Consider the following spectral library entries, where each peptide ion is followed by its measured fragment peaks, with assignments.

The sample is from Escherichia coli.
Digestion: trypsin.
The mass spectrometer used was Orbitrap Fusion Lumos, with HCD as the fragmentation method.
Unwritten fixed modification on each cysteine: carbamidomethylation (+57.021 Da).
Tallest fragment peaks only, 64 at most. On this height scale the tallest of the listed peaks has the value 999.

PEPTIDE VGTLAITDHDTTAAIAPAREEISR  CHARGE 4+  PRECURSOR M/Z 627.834
157.098 69 b2
157.134 121
173.129 46 internal-IS-CO
178.284 84
178.288 923
187.145 66
200.176 146
201.124 72 internal-IS
242.187 167
258.146 114 b3
325.224 103
391.586 60
392.256 47
449.891 56
479.261 87 y8 2+
514.780 83 y9 2+
571.323 163 y10 2+
574.188 52
584.560 108
598.814 56
606.840 120 y11 2+
618.648 67
618.826 66
619.081 106
619.302 88
621.142 49
623.332 846 precursor-H2O 4+
623.583 842 precursor-NH3 4+
623.833 999 precursor-NH3 4+ M+1
624.715 50
642.358 102 y12 2+
643.475 66
651.996 153 y18 3+
687.782 60
689.691 390 y19 3+
692.884 127 y13 2+
706.380 62
707.367 107
713.370 887 y20 3+
715.965 50
719.335 51
730.075 85
735.746 65
736.083 111
743.409 58 y14 2+
751.065 284 y21 3+
754.065 49
769.107 63
775.086 58
778.750 113
784.748 256 y22 3+
797.751 198
800.922 161 y15 2+
803.754 595 y23 3+
834.445 58
866.416 51
938.107 51
977.488 72 y18 2+
977.992 141 y18 2+ M+1
1034.025 64 y19 2+
1049.073 65
1096.070 53
1612.946 58
1789.493 49
Probability: 99%

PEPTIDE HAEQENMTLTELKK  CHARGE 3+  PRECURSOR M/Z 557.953
178.286 213
187.144 65 internal-TL-CO
209.104 173 b2
215.139 51 internal-TL
231.098 42 internal-TE
242.187 124 internal-LK
244.093 36 internal-EN
275.208 100 y2
298.128 77 b5 2+
309.695 36 y5 2+
320.136 46 b3-H2O
326.172 32 internal-LTE-H2O
328.626 33
332.639 117
338.147 47 b3
344.183 72 internal-LTE
355.150 188 b6 2+
366.238 63 y6 2+
374.158 56
388.293 92 y3
407.756 43 y7-H2O 2+
416.762 130 y7 2+
420.670 127 b7 2+
448.192 102 b4-H2O
448.684 36
453.676 59
462.189 161 b8-H2O 2+
462.681 73 b8-NH3 2+
466.206 215 b4
471.195 184 b8 2+
482.283 102 y8 2+
499.326 34 y4-H2O
504.734 44
517.336 122 y4
518.732 78 b9-H2O 2+
539.304 95 y9 2+
545.946 36
546.275 147
551.949 438 precursor-H2O 3+
552.281 585 precursor-NH3 3+
560.743 35
569.255 39 b10-H2O 2+
578.260 38 b10 2+
595.249 384 b5
618.384 570 y5
633.777 53 b11-H2O 2+
709.293 999 b6
713.458 34 y6-H2O
723.371 37 y12-H2O 2+
731.469 656 y6
732.377 92 y12 2+
735.308 44
767.895 112 y13 2+
772.878 36
814.506 50 y7-H2O
823.306 32 b7-NH3
832.517 754 y7
840.334 280 b7
906.344 33
923.371 148 b8-H2O
941.381 133 b8
963.558 196 y8
1077.601 55 y9
1397.643 37 b12
Probability: 99%

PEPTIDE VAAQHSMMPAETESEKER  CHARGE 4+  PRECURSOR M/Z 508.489
163.342 49
166.965 49
169.579 44
171.113 233 b2
171.823 50
173.905 45
175.119 66 y1
178.285 383
178.290 463
196.809 46
198.025 51
200.176 299
223.271 56
223.278 50
231.379 56
240.896 48
242.151 61 b3
242.187 203
250.159 95
283.192 52
349.177 81
392.524 125 y10 3+
392.859 191
404.918 51
414.698 97
428.034 62
490.004 79
499.747 90
503.986 84 precursor-H2O 4+
504.238 245 y8 2+
539.756 116 y9 2+
554.583 100 y14 3+
554.917 166 y14 3+ M+1
588.283 947 y10 2+
591.595 100
595.297 167
605.627 71
614.943 84
620.948 906 y16 3+
627.278 78
638.623 217
644.627 999 y17 3+
648.335 97 y5
653.305 108
653.804 233 y11 2+
719.829 86
725.341 126 b7
762.839 81 y13 2+
763.340 154
777.378 118 y6
831.368 149 y14 2+
856.384 136 b8
878.424 137 y7
968.042 66
1007.467 117 y8
1063.498 92
1078.505 87 y9
1201.431 62
1247.838 67
1340.756 57
1963.535 75
Probability: 99%

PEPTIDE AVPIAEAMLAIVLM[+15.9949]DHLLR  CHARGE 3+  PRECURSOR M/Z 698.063
171.113 37 b2
175.120 13 y1
178.288 23
183.150 117
187.072 12
211.145 64
272.125 14 internal-AEA
282.182 28 internal-PIA
411.226 21 internal-PIAE
462.201 11
482.263 20 internal-PIAEA
506.786 10 y8 2+
516.251 14
538.348 18 y4
541.855 12
577.373 10
587.288 14
598.848 14 y10 2+
613.304 18 internal-PIAEAM
620.028 30
620.363 41
634.888 12
641.361 763 y17 3+
641.695 999 y17 3+ M+1
653.375 20 y5
655.389 15 y11 2+
700.373 10
720.910 19 y12 2+
726.389 15
736.413 12 y6-CH4SO
756.429 30 y13 2+
797.428 49
800.411 32 y6
820.950 35 y14 2+
822.548 19
824.469 18 y15-CH4SO 2+
849.497 14 y7-CH4SO
853.977 11
856.468 169 y15 2+
889.495 15
910.510 16
913.010 28 y16 2+
913.502 65 y7
929.538 13 y17-CH4SO 2+
935.632 44
948.566 14 y8-CH4SO
954.017 13
961.537 169 y17 2+
1012.564 58 y8
1082.701 18
1125.648 36 y9
1132.687 15 y10-CH4SO
1170.655 12
1196.685 40 y10
1309.770 16 y11
Probability: 99%

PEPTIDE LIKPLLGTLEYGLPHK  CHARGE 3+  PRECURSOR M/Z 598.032
157.134 999
178.285 134
178.290 209
183.150 81 internal-PL-CO
189.106 278
199.181 350 a2
207.117 114
211.145 62 internal-PL
227.176 194 b2
235.120 95 internal-PH
242.187 74 internal-IK
243.135 57 internal-LE
284.173 71 y2
357.702 157 y6 2+
363.216 57 y3-H2O
381.226 449 y3
409.781 72 b8-H2O 2+
413.219 85 y7-H2O 2+
418.786 84 b8 2+
452.326 105 b4
466.824 68
478.766 65 y8 2+
522.642 158 y14 3+
539.850 69 b10 2+
547.640 71
547.973 83
548.264 59
551.333 436 y5
554.602 64
563.332 70
577.651 57
586.359 82
592.029 205 precursor-H2O 3+
610.395 105
635.280 59
666.351 135
673.390 110
678.494 74 b6
710.407 104 y13-H2O 2+
714.396 541 y6
719.412 510 y13 2+
722.893 139
723.480 95
748.366 67
765.389 87
765.922 119
783.460 367 y14 2+
786.475 65
793.440 393
809.426 642
809.928 785
818.431 174
818.554 129 b8-H2O
825.428 121 y7-H2O
831.399 68
836.564 301 b8
840.402 60
843.439 508 y7
852.523 111
949.649 71 b9
956.524 121 y8
1078.690 126 b10
1114.595 85 y10
1125.656 512
Probability: 99%